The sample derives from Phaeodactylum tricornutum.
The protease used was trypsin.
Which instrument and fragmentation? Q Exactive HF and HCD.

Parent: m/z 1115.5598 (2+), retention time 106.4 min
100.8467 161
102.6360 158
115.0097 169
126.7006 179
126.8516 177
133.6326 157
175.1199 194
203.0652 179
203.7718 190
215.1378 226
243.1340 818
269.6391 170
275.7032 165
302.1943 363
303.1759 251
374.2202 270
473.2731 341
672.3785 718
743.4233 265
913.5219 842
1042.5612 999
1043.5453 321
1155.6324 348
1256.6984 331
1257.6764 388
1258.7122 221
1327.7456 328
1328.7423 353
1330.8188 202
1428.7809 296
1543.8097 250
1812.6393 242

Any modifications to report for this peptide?
No reportable modification.

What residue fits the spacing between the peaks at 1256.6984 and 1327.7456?
The two peaks differ by 71.0472; this matches alanine (A), residue mass 71.0371.

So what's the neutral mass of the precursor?
2229.105 Da [(m/z − 1.00728) × 2].

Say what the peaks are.
175.12 y1; 203.07 internal-SD; 215.14 a2; 243.13 b2; 303.18 y3; 374.22 y4; 672.38 y7; 743.42 y8; 913.52 y10; 1042.56 y11; 1155.63 y12; 1256.70 y13; 1327.75 y14; 1328.74 y14 iso1; 1428.78 y15; 1543.81 y16

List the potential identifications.
IEISDEDTATLEGLAAQVAGAR - 99%

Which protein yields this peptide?
NADP-dependent oxidoreductase domain-containing protein (PTTT1_LOCUS47047, A0A8J9X6H8), residues 201 to 222.